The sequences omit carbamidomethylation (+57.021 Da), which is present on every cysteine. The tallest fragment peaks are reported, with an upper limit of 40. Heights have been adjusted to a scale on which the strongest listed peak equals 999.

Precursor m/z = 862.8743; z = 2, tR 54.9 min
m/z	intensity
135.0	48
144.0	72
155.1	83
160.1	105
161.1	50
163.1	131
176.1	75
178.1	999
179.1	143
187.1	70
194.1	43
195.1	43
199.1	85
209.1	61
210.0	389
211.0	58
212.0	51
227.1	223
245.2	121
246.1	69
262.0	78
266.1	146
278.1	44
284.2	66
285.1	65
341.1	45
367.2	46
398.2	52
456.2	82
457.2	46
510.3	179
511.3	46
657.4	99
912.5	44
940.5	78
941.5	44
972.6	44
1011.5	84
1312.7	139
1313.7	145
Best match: EGPEPDQDSLFHAGPE
Chance of being right: 90%
Modifications: none
Calculated monoisotopic mass: 1723.7326 Da
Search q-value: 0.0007
Measured neutral mass: 1723.734 Da
Peptide ends: one end was not made by the enzyme
Residues the ladder does not order: E1-G2, P3-E4, P5-Q7, D8-L10, F11-G14, P15-E16
Marked peaks: [(178.1, "y4-H2O(2+)"), (187.1, "b2"), (227.1, "y2-H2O"), (245.2, "y2"), (266.1, "b3-H2O"), (510.3, "y5 or b5"), (657.4, "y6"), (972.6, "y9"), (1312.7, "y12")]

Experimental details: Protein digestion was performed with trypsin. The technique used to fragment the peptides was HCD. Fragment m/z values are accurate only to about 0.5.